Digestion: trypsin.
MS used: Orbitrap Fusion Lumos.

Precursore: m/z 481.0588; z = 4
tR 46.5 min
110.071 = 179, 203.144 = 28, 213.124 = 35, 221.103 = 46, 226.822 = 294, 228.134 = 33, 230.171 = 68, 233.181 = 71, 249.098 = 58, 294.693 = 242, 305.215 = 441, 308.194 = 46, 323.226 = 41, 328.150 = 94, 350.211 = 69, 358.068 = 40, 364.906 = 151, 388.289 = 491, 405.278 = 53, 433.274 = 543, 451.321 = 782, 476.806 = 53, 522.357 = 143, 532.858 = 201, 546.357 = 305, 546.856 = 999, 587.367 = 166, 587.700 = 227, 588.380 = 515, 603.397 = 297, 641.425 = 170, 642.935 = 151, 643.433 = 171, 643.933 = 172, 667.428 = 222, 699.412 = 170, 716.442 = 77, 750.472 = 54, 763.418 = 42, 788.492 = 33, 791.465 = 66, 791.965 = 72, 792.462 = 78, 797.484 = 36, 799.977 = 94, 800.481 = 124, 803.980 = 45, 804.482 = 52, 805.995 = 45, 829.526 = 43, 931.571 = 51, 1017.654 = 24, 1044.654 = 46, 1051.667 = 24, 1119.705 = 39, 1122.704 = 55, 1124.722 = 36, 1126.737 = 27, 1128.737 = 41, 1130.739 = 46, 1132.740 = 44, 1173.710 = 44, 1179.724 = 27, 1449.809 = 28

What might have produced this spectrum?
[+304.2071]-QLNK[+304.2071]LQHK[+304.2071]
Match confidence: very high
Other candidates: nothing close

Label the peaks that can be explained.
110.07 = H immonium | 228.13 = internal-LN | 294.69 = y2^2 | 305.22 = intact tag | 350.21 = y3-NH3^2 | 405.28 = a1 | 433.27 = b1 | 451.32 = y1 | 476.81 = p-NH3^4 | 546.36 = b2 | 546.86 = b4^2 | 588.38 = y2 | 603.40 = b5^2 | 667.43 = b6^2 | 699.41 = y3-NH3 | 716.44 = y3 | 788.49 = internal-NK[+304.2071]LQ | 829.53 = y4